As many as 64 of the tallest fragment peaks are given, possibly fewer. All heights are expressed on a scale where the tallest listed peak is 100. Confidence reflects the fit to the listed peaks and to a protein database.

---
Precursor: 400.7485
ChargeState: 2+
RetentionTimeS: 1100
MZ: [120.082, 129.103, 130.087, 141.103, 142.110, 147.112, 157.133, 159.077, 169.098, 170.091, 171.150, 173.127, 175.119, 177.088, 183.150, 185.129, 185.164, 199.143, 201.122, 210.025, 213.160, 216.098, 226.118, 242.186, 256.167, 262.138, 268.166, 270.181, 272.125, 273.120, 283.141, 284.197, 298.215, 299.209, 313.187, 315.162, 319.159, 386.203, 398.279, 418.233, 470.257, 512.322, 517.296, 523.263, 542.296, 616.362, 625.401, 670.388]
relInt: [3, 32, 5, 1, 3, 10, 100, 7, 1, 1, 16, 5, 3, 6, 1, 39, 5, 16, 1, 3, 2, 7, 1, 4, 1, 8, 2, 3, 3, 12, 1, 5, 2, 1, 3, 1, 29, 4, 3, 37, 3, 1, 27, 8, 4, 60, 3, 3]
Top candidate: AIVVVGDK, 0.99
Mods: none
Formula: C36H65N9O11
Calculated mass: 799.4804 Da
Bond coverage: 6 of 7
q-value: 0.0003
Precursor neutral mass: 799.482 Da
Fragment assignments:
129.103: y1-H2O
130.087: y1-NH3
147.112: y1
157.133: a2
171.150: int VV-CO
185.129: b2
185.164: int IV-CO
199.143: int VV
213.160: int IV
256.167: int VVG
262.138: y2
272.125: int VGD
284.197: b3
319.159: y3
418.233: y4
517.296: y5
616.362: y6

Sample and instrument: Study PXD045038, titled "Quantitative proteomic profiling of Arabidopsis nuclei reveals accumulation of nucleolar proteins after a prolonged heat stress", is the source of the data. Taxonomy: Arabidopsis thaliana. Experimental condition: strain: Col-0; material: seedling nuclei; time: 15-day-old seedlings; medium: MS medium with 1% sucrose; extract: nuclear protein extract. Protein cleavage by trypsin. Instrument | Q Exactive Plus.